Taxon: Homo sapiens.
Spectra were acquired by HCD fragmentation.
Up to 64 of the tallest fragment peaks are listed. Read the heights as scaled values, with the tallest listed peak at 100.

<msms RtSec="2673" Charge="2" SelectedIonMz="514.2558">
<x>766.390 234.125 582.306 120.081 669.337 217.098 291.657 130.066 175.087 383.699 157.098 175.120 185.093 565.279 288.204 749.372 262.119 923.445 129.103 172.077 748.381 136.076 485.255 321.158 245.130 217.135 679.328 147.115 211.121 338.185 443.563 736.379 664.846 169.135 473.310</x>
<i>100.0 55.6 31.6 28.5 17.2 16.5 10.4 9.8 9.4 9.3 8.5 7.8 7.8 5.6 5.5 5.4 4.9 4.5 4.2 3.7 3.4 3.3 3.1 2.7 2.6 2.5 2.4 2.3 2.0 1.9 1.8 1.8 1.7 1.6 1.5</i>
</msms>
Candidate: NFPSPFYR
Estimated probability: 0.99
Molecular formula: C50H66N12O12
Calculated mass: 1026.4923 Da
Precursor error: +4.6 ppm
Share of listed intensity explained: 82%
Fragment annotation: 120.081 [F immonium] | 136.076 [Y immonium] | 157.098 [int(PS-CO)] | 175.120 [y1] | 185.093 [int(PS)] | 217.135 [int(FP-CO)] | 234.125 [a2] | 245.130 [int(FP)] | 262.119 [b2] | 291.657 [y4(2+)] | 321.158 [y2-NH3] | 338.185 [y2] | 383.699 [y6(2+)] | 485.255 [y3] | 565.279 [y4-NH3] | 582.306 [y4] | 669.337 [y5] | 748.381 [y6-H2O] | 749.372 [y6-NH3] | 766.390 [y6]